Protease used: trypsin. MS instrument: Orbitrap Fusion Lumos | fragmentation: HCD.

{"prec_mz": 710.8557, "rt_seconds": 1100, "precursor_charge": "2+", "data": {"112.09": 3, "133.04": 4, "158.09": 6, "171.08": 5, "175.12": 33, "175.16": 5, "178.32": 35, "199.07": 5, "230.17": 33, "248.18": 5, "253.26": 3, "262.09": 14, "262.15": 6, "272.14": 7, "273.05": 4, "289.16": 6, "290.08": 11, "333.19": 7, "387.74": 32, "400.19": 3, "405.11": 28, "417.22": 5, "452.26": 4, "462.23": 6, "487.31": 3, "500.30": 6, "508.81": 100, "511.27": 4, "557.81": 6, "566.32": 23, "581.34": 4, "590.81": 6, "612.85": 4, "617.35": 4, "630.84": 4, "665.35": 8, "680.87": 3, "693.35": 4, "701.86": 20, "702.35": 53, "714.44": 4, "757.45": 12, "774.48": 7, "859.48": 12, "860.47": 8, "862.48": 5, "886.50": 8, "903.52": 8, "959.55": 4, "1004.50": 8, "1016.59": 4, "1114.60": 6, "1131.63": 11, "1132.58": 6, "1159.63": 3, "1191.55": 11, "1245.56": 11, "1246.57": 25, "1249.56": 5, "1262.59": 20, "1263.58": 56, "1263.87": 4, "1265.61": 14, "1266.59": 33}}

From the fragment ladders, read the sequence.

The precursor ion at m/z 710.8557 carries charge 2+, so its neutral mass is 1419.697 Da.

y series (read from the C-terminus; start 19.018, water plus a proton):
y1 175.12: +156.10 = R
y2 289.16: +114.04 = N
y3 417.22: +128.06 = Q
y4 774.48: +357.26 = K(+229.16)
y5 903.52: +129.04 = E
y6 1016.59: +113.07 = L/I
y7 1131.63: +115.04 = D
Mass difference, last y ion to MH+: 289.07 = a gap (could be C(+57.02) + E, in either order)

Start at 1.007 (a proton) and follow the b series from the N-terminus:
b2 290.08: +289.07 = a gap (could be C(+57.02) + E, in either order)
b3 405.11: +115.03 = D
b ion 1004.50: +599.39 = a gap, not read here
Step from the final b ion to the whole peptide (MH+ - H2O): 398.19 = a gap, not read here

Sequence with mass gaps: <289.07>DLEK[TMT6plex]QNR. Any L could be I.

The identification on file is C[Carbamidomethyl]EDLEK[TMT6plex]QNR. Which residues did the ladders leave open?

The gap of 289.07 is C[Carbamidomethyl]E, calculated 289.073.
The whole peptide comes to 1419.698 Da, against 1419.697 measured.

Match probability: 0.99
Assigned peaks:
m/z 508.81: y6++
m/z 702.35: p-NH3++
m/z 175.12: y1
m/z 230.17: tag ion
m/z 387.74: y4++
m/z 405.11: b3
m/z 566.32: y7++
m/z 262.09: a2
m/z 757.45: y4-NH3
m/z 1131.63: y7
m/z 290.08: b2
m/z 886.50: y5-NH3
m/z 1004.50: b6
m/z 903.52: y5
m/z 272.14: y2-NH3
m/z 774.48: y4
m/z 289.16: y2
m/z 1114.60: y7-NH3
m/z 500.30: y6-NH3++
m/z 158.09: y1-NH3
m/z 557.81: y7-NH3++
m/z 417.22: y3
m/z 133.04: a1
m/z 452.26: y5++
m/z 1016.59: y6
m/z 630.84: y8++
m/z 487.31: int(EK[TMT6plex])
m/z 112.09: immonium R-NH3
m/z 400.19: y3-NH3